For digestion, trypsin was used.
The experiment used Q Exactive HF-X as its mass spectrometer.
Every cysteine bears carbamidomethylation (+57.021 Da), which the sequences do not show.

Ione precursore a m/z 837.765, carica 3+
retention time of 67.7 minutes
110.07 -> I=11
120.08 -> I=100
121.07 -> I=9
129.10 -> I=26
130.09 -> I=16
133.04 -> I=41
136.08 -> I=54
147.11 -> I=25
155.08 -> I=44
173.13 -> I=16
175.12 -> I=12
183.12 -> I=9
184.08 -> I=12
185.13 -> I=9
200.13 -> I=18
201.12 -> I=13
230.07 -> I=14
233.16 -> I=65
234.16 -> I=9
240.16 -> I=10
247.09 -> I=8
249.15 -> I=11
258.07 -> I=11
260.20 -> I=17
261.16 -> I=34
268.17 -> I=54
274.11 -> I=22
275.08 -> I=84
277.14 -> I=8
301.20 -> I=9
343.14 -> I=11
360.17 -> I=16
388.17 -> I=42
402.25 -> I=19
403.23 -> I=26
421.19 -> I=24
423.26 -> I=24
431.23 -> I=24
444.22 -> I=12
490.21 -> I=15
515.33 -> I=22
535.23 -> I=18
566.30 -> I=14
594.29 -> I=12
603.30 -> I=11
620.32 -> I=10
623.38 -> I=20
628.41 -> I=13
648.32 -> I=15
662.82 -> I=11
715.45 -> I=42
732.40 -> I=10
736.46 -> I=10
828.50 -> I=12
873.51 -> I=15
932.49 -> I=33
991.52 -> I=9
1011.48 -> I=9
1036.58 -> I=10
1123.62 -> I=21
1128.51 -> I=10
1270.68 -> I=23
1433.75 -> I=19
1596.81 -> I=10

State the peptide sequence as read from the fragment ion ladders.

The 3+ precursor at m/z 837.765 corresponds to a neutral mass of 2510.273 Da.

y series, reading in from the C-terminus, initial value water plus a proton (19.018):
y1 147.11: +128.09 = K
y2 260.20: +113.09 = L/I
y3 423.26: +163.06 = Y
y5 623.38: +200.12 = perhaps L/I + S, or T + V (order unknown)
y6 736.46: +113.08 = L/I
y7 873.51: +137.05 = H
y8 1036.58: +163.07 = Y
y9 1123.62: +87.04 = S
y10 1270.68: +147.06 = F
y11 1433.75: +163.07 = Y
y12 1596.81: +163.06 = Y
Subtract the last y ion from the whole peptide (MH+): 914.47 = an unresolved gap

Beginning at a proton (1.007), read the b ions from the N-terminus:
b2 261.16: +260.15 = perhaps F + L/I (order unknown)
b3 421.19: +160.03 = C(+57.02)
b4 535.23: +114.04 = N
b5 648.32: +113.09 = L/I

b 648.32 plus y 1596.81 differs from the neutral mass plus two protons by 267.16 = an unresolved gap

Partial sequence: (260.15 Da)CNL(267.16 Da)YYFSYHL(200.12 Da)YLK. Any L could be I.

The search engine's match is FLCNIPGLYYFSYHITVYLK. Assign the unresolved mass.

260.15 = FL (calculated 260.152)
267.16 = PGL (calculated 267.158)
200.12 = TV (calculated 200.116)
Whole peptide: calculated 2510.271 Da, measured 2510.273.

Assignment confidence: near certain
Annotation:
ion	m/z
immonium F	120.08
int(CN)	275.08
a2	233.16
immonium Y	136.08
int(IPG)	268.17
int(PG)	155.08
int(LCN)	388.17
immonium C(cam)	133.04
b2	261.16
y15++	932.49
y1-H2O	129.10
y1	147.11
b3	421.19
y3	423.26
int(PGLY)	431.23
y10	1270.68
y9	1123.62
y5	623.38
y11	1433.75
b4	535.23
y2	260.20
y1-NH3	130.09
b5	648.32
y7	873.51
int(PGLYY)	594.29
immonium H	110.07
y6	736.46
a5	620.32
y8	1036.58
y12	1596.81